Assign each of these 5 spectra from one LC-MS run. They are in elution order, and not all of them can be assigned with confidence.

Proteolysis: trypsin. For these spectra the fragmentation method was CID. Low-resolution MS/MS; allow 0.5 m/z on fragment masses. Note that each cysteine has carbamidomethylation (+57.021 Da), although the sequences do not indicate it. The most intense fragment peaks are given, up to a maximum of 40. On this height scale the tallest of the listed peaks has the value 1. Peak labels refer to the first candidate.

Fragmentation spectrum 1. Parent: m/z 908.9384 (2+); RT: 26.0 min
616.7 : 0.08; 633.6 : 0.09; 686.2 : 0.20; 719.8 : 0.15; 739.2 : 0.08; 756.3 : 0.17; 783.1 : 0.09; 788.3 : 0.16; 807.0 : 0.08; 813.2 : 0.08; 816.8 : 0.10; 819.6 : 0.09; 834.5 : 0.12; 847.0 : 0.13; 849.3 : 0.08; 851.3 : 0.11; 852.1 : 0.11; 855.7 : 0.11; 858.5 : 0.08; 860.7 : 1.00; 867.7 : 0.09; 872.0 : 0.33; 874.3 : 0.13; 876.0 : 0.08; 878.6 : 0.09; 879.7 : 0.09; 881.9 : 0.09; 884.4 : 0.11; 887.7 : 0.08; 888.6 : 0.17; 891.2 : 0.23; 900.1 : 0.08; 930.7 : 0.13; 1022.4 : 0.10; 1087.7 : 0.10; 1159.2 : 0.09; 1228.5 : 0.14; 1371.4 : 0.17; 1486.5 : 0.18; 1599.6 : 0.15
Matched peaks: y8 874.3, b12 1371.4, b12++ 686.2, b13 1486.5, b14 1599.6, precursor-H2O++ 900.1
Sequence: RQAEEAEEQSNVN(deam)LAK
Conf.: unlikely, 25%
Other contenders: RQ(deam)AEEAEEQSNVNLAK, unlikely, 10%
The fragments leave the site open.

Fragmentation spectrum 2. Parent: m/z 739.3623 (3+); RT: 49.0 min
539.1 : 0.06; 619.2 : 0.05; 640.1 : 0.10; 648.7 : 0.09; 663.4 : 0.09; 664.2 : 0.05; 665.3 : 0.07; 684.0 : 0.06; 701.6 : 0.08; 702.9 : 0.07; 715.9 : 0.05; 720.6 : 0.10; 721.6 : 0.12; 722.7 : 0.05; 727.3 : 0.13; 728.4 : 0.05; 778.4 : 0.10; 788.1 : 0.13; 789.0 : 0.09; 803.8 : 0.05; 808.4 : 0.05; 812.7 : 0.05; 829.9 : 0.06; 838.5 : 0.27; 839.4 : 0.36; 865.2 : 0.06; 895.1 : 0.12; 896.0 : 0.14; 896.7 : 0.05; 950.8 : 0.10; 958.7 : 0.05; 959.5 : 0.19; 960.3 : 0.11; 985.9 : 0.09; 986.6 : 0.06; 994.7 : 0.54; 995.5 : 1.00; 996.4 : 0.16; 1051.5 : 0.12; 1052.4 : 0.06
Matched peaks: y7 808.4, y17++ 959.5, y18++ 994.7, y19++ 1051.5, y19+++ 701.6, b15++ 812.7, b12++ or y17+++ 640.1
Sequence: ILAQITGTEHLTESEN(deam)DNTK isolated at M+1
Conf.: unlikely, 35%
Other contenders: ILAQITGTEHLTESENDN(deam)TK isolated at M+1, unlikely, 35%

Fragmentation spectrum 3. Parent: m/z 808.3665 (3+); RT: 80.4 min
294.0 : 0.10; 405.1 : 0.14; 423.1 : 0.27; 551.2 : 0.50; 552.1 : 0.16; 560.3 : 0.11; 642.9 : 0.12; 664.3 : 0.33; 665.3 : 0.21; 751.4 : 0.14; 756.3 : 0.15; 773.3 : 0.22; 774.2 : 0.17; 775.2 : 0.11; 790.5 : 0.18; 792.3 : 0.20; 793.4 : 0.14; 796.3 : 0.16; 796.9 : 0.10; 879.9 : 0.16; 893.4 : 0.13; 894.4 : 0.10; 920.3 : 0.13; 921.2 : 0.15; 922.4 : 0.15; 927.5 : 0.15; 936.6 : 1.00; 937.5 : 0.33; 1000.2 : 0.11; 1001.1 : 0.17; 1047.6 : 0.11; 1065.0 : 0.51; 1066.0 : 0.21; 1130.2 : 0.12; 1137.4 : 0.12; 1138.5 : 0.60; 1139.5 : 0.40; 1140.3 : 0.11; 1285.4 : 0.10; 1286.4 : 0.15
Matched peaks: y2 294.0, y3 423.1, y4 551.2, y5 664.3, y6 792.3, y7 893.4, y9 1137.4, y18++ 1047.6, b9 773.3, b10 920.3, b13 1285.4, b17++ 879.9, b18++ 936.6, b19++ 1000.2, b20++ 1065.0, b21++ 1138.5, y3-H2O 405.1, b18-H2O++ 927.5, y10++ or b13++ 642.9, b9-NH3 or b15-H2O++ 756.3, y4 13C 552.1
Sequence: AGAEGSSNVFSMFDQ(deam)TQIQEFK isolated at M+1
Conf.: probable, 85%

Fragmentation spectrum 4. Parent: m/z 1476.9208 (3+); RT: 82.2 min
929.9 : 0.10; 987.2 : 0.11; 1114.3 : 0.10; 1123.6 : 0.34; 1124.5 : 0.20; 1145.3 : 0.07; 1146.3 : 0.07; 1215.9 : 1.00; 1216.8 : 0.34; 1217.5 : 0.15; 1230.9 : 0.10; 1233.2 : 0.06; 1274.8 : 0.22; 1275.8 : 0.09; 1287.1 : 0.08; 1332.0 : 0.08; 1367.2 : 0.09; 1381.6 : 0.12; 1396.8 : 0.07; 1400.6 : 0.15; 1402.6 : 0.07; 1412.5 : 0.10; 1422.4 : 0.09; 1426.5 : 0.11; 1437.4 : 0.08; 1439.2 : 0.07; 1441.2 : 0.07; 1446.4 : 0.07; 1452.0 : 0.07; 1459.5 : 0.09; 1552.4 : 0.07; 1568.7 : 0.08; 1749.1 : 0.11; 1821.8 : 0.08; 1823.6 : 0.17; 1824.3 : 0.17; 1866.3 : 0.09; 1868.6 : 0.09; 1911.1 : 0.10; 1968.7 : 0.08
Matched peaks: y16++ 929.9, y27++ 1568.7, y32++ 1911.1, y33++ 1968.7, b11 1422.4, b24-H2O++ 1459.5, y32+++ or y22++ 1274.8
Sequence: LYSEDYDEDYEDDLDSGNWMDSYDSTSN(deam)DVHMYLPTK
Conf.: unlikely, 25%
Other contenders: LYSEDYDEDYEDDLDSGNWMDSYDSTSNDVHMYLPTK isolated at M+1, unlikely, 25%; LYSEDYDEDYEDDLDSGN(deam)WMDSYDSTSNDVHMYLPTK, unlikely, 20%

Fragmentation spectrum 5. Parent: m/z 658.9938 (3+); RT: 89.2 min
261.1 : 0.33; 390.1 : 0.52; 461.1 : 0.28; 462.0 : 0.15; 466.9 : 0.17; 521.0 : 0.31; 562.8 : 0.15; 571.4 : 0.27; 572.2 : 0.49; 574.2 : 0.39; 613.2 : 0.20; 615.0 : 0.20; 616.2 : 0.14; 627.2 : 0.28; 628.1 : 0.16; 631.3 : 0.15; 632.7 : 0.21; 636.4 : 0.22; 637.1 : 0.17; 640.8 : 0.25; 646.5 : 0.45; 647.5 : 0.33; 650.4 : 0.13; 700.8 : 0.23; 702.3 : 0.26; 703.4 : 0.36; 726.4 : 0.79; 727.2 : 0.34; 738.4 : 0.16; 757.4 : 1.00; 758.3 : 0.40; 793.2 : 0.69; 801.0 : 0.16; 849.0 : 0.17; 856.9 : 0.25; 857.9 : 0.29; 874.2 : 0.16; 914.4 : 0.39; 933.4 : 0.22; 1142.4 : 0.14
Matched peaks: y3 261.1, y4 390.1, y5 461.1, y6 574.2, y7 703.4, y9 933.4, y16++ 874.2, b5 613.2, b6 726.4, b9++ 521.0, b10 1142.4, b11++ 636.4, b12++ 700.8, b13++ 757.4, b14++ 793.2, b15++ 857.9, b17++ 914.4, y15-H2O++ 801.0, b10-H2O++ 562.8, b11-H2O++ 627.2, b10++ or y11-H2O++ 572.2, b6 13C 727.2
Sequence: NLQQEISDLTEQ(deam)IAEGGK isolated at M+1
Conf.: probable, 85%
Other contenders: N(deam)LQQEISDLTEQIAEGGK isolated at M+1, unlikely, 5%